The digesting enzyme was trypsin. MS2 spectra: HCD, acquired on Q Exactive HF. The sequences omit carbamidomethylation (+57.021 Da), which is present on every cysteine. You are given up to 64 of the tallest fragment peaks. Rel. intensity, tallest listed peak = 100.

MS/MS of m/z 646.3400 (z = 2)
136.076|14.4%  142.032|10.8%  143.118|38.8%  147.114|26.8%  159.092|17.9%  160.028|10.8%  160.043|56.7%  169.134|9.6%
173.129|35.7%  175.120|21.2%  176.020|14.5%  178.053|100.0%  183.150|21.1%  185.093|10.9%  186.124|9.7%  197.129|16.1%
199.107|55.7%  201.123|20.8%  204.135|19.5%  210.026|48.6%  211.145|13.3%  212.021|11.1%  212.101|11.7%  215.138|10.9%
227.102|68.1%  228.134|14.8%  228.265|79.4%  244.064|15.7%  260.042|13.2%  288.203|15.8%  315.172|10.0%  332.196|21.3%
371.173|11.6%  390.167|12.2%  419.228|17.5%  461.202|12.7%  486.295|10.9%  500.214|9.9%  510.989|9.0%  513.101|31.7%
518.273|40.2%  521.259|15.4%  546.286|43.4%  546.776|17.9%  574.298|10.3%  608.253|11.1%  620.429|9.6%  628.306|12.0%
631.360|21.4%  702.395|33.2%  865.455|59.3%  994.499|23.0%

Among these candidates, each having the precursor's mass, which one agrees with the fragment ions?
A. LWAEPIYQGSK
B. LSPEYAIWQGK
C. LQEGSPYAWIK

Pick B, LSPEYAIWQGK.

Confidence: 99%
Assignments: 136.076: imm Y, 147.114: y1+, 159.092: imm W, 173.129: a2+, 186.124: y2-H2O+, 201.123: b2+, 204.135: y2+, 315.172: y3-NH3+, 332.196: y3+, 390.167: int PEY, 461.202: int PEYA, 518.273: y4+, 546.286: y9++, 631.360: y5+, 702.395: y6+, 865.455: y7+, 994.499: y8+